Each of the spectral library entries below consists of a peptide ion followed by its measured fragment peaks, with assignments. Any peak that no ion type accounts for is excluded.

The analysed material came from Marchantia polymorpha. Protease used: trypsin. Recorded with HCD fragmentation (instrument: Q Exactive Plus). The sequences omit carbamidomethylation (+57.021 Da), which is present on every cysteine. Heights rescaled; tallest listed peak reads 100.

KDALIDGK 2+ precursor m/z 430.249
101.107(8) [a1]
129.102(100) [y1-H2O]
130.086(15) [y1-NH3]
147.113(31) [y1]
157.133(6) [AL-CO internal]
185.128(13) [AL internal]
186.123(11) [y2-H2O]
187.070(5) [DA internal]
187.107(8) [y2-NH3]
204.134(71) [y2]
226.118(7) [b2-H2O]
227.102(10) [b2-NH3]
244.128(8) [b2]
298.139(7) [b3-NH3]
300.154(16) [DAL internal]
301.153(5) [y3-H2O]
315.166(5) [b3]
319.161(25) [y3]
400.253(5) [a4]
411.222(6) [b4-NH3]
414.233(4) [y4-H2O]
421.242(4) [parent-H2O²⁺]
421.735(23) [parent-NH3²⁺]
428.248(5) [b4]
432.245(14) [y4]
513.339(4) [a5]
541.330(4) [b5]
545.331(7) [y5]
616.365(20) [y6]
639.333(4) [b6-NH3]
656.361(15) [b6]
713.382(8) [b7]
731.392(51) [y7]
Estimated confidence: firm, 99%

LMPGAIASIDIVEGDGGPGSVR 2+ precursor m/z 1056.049
155.081(12) [PG internal]
175.118(16) [y1]
217.137(18) [a2]
226.118(60) [PGA internal]
245.130(8) [b2]
274.187(5) [y2]
339.202(43) [PGAI internal]
410.238(40) [PGAIA internal]
442.246(5) [a5]
470.242(10) [b5]
497.269(16) [PGAIAS internal]
515.292(7) [y5]
572.316(7) [y6]
583.322(12) [b6]
629.335(46) [y7]
741.389(5) [b8]
744.358(7) [y8]
801.380(37) [y9]
924.983(14) [y20-H2O²⁺]
925.465(9) [y20-NH3²⁺]
930.423(36) [y10]
933.978(100) [y20²⁺]
969.495(6) [b10]
1029.492(46) [y11]
1142.578(34) [y12]
1257.603(71) [y13]
1370.698(26) [y14]
1457.719(56) [y15]
1528.756(61) [y16]
1641.850(16) [y17]
Estimated confidence: firm, 99%

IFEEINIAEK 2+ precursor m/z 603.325
102.055(3) [E immonium]
120.081(72) [F immonium]
129.102(6) [y1-H2O]
130.086(4) [y1-NH3]
147.112(8) [y1]
228.133(10) [IN internal]
233.164(100) [a2]
249.123(11) [FE-CO internal]
258.145(3) [y2-H2O]
259.092(6) [EE internal]
261.159(32) [b2]
276.154(6) [y2]
277.117(13) [FE internal]
341.218(3) [INI internal]
347.192(19) [y3]
354.167(3) [EEI-H2O internal]
357.174(6) [EIN internal]
372.176(4) [EEI internal]
390.200(5) [b3]
406.159(6) [FEE internal]
428.213(3) [NIAE internal]
460.275(8) [y4]
486.219(9) [EEIN internal]
519.243(5) [b4]
546.778(3) [y9²⁺]
574.320(20) [y5]
746.363(4) [b6]
798.428(4) [y7-H2O]
816.444(28) [y7]
927.482(10) [y8-H2O]
945.487(73) [y8]
1092.557(31) [y9]
Estimated confidence: firm, 99%

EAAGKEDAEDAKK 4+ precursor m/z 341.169
102.055(37) [a1]
115.087(10) [AA-CO internal]
129.066(4) [AG internal]
129.102(100) [y1-H2O]
130.086(12) [y1-NH3]
143.081(5) [AA internal]
147.112(20) [y1]
173.092(11) [a2]
173.626(44) [y3²⁺]
183.076(20) [b2-H2O]
186.123(21) [GK internal]
200.139(8) [AK internal]
201.086(5) [b2]
227.066(5) [ED-H2O internal]
231.139(8) [y4²⁺]
245.075(4) [ED internal]
254.112(3) [b3-H2O]
257.160(3) [AGK internal]
275.207(11) [y2]
286.657(10) [y5-H2O²⁺]
297.154(4) [GKE-H2O internal]
315.165(7) [GKE internal]
316.113(4) [EDA internal]
331.179(8) [y6²⁺]
346.244(15) [y3]
364.183(20) [y10³⁺]
386.203(3) [AGKE internal]
387.861(17) [y11³⁺]
388.691(4) [y7²⁺]
430.191(8) [GKED internal]
444.205(13) [y8-H2O²⁺]
453.213(4) [y8²⁺]
461.270(28) [y4]
517.256(3) [y9²⁺]
536.764(6) [y10-H2O²⁺]
545.770(12) [y10²⁺]
581.287(3) [y11²⁺]
590.314(9) [y5]
661.349(5) [y6]
683.292(4) [b7-H2O]
776.371(4) [y7]
905.415(8) [y8]
Estimated confidence: firm, 99%

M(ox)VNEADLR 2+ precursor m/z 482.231
102.055(1) [E immonium]
112.087(2) [R-NH3 immonium]
158.093(2) [y1-NH3]
175.119(16) [y1]
183.112(5) [b2-CH4SO]
219.116(100) [a2]
226.083(1) [NE-H2O internal]
244.093(6) [NE internal]
247.110(21) [b2]
271.175(2) [y2-NH3]
288.202(93) [y2]
297.155(3) [b3-CH4SO]
361.153(5) [b3]
386.203(1) [y3-NH3]
403.229(11) [y3]
426.200(2) [b4-CH4SO]
430.155(4) [NEAD internal]
450.232(14) [parent-CH4SO²⁺]
473.226(3) [parent-H2O²⁺]
473.716(1) [parent-NH3²⁺]
474.267(18) [y4]
490.195(2) [b4]
585.300(3) [y5-H2O]
603.309(19) [y5]
612.258(4) [b6-CH4SO]
699.338(2) [y6-H2O]
700.326(10) [y6-NH3]
717.351(87) [y6]
816.420(14) [y7]
Estimated confidence: firm, 99%